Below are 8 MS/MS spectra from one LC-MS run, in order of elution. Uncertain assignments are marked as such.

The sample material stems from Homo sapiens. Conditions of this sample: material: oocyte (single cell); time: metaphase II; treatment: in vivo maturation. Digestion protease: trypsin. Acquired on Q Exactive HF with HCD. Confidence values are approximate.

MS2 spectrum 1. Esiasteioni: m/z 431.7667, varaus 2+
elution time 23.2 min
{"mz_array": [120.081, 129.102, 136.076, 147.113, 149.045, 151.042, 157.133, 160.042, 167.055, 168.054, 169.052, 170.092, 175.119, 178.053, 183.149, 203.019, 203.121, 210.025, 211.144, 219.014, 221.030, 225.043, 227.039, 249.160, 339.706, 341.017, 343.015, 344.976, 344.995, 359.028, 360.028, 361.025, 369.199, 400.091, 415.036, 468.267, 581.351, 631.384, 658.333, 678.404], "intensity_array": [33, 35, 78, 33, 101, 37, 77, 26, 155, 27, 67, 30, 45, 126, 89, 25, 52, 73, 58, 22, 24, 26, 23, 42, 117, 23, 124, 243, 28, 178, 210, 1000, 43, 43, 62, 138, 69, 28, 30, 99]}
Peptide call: ALPLVGHR
Confidence: very strong
Mass error: +0.4 ppm
Fragment matches:
157.13	a2
175.12	y1
339.71	y6++
369.20	y3
468.27	y4
581.35	y5
678.40	y6

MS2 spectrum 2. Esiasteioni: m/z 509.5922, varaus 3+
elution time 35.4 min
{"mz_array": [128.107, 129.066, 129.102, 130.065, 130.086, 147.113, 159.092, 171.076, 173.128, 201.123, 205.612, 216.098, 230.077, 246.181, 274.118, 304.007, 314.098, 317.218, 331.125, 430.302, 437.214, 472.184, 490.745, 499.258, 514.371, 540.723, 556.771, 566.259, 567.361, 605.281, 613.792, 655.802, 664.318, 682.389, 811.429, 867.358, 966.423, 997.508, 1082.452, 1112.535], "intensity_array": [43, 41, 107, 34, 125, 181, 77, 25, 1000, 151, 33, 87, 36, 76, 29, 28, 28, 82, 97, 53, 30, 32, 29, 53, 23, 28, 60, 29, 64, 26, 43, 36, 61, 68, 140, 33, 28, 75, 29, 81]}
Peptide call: SLTNNWEDHLAVK
Confidence: very strong
Mass error: +1.5 ppm
Fragment matches:
129.10	y1-H2O
130.09	y1-NH3
147.11	y1
159.09	immonium W
173.13	a2
201.12	b2
216.10	int TN
246.18	y2
317.22	y3
430.30	y4
437.21	int DHLA
490.75	y8-NH3++
499.26	y8++
540.72	b9-NH3++
567.36	y5
682.39	y6
811.43	y7
997.51	y8

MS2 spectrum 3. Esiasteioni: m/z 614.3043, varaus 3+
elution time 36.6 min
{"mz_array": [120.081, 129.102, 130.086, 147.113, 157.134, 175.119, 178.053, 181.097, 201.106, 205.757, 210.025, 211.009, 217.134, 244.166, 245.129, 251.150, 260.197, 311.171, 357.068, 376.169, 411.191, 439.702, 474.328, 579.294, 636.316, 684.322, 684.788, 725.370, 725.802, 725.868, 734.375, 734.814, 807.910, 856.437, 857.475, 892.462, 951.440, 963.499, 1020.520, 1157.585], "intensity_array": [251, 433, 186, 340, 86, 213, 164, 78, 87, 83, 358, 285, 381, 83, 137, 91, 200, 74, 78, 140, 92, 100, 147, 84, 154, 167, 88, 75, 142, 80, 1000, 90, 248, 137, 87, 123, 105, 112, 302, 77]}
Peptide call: no confident match

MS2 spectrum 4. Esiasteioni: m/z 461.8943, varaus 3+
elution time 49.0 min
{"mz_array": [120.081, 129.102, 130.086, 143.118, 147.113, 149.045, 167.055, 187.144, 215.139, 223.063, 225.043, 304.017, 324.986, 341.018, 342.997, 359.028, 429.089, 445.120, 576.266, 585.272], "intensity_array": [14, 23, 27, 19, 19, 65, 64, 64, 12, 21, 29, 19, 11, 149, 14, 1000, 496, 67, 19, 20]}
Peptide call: TIDQLLADESLK + a calcium ion in place of two protons (+37.947 Da) (site open)
Confidence: weak
Fragment matches:
129.10	y1-H2O
130.09	y1-NH3
147.11	y1
187.14	a2
215.14	b2
576.27	y10-H2O++
585.27	y10++

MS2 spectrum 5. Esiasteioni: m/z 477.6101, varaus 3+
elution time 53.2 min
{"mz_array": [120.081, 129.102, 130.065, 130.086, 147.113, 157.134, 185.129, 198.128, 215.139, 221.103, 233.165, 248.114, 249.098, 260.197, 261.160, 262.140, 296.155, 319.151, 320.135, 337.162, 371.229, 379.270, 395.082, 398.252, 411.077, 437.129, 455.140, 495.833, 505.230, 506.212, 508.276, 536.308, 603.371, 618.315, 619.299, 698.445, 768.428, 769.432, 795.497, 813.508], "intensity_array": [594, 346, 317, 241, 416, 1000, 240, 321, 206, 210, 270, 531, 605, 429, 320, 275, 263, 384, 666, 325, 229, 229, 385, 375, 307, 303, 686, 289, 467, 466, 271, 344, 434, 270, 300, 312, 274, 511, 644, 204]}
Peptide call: not identified

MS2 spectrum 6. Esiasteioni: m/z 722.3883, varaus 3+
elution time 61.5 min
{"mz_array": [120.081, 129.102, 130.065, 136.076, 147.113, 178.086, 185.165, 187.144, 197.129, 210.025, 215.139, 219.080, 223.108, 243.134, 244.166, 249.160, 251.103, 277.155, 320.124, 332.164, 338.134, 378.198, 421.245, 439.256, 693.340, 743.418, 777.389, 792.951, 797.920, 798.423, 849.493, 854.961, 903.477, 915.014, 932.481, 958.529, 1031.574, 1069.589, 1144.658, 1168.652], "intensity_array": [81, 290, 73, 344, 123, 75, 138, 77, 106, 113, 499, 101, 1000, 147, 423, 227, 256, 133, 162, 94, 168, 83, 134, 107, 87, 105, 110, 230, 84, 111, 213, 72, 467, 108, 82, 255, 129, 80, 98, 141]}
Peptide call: EILTLLQ(deam)GVHQGAGFQDIPK
Confidence: very weak
Other contenders: EILTLLQGVHQ(deam)GAGFQDIPK [very weak]; EILTLLQGVHQGAGFQDIPK selected as M+1 [very weak]
Fragment matches for the first candidate:
120.08	immonium F
129.10	y1-H2O
147.11	y1
215.14	a2
243.13	b2
244.17	y2
439.26	b4-H2O
854.96	y16++
932.48	y9

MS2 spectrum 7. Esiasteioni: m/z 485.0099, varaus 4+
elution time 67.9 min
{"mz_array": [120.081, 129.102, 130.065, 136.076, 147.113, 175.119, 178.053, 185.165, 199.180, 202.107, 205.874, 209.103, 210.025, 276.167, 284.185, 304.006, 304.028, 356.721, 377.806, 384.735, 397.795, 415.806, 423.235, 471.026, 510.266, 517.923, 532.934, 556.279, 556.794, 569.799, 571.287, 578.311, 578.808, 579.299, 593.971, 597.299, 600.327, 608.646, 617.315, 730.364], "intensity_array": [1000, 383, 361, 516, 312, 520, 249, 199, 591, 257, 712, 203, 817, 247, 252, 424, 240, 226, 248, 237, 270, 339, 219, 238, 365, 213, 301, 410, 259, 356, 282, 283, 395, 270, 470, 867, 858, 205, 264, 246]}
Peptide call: ILAHGELVLATAISSFTR plus a calcium ion in place of two protons (+37.947 Da), site not determined
Confidence: weak
Fragment matches:
120.08	immonium F
175.12	y1
199.18	a2
276.17	y2
423.24	y3
510.27	y4
569.80	b11-H2O++
578.81	b11++
597.30	y5
608.65	y17+++

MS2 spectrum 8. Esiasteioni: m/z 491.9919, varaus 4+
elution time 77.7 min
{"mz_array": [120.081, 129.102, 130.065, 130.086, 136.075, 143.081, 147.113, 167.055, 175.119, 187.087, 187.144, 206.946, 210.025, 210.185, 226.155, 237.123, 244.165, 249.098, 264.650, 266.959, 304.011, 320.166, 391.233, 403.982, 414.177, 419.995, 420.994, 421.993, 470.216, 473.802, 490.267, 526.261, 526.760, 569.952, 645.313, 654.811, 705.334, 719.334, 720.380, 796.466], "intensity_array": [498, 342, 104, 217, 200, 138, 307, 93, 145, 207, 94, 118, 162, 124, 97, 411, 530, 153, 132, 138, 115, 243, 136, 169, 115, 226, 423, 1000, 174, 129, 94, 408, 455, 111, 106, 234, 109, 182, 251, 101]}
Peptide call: AADPLNLSFLLDEHFPK and a calcium ion in place of two protons (+37.947 Da), position not fixed by the fragments
Confidence: weak
Fragment matches:
120.08	immonium F
129.10	y1-H2O
130.09	y1-NH3
143.08	b2
147.11	y1
226.16	y2-H2O
244.17	y2
264.65	y4++
320.17	y5-H2O++
391.23	y3
414.18	int EHF
569.95	y14+++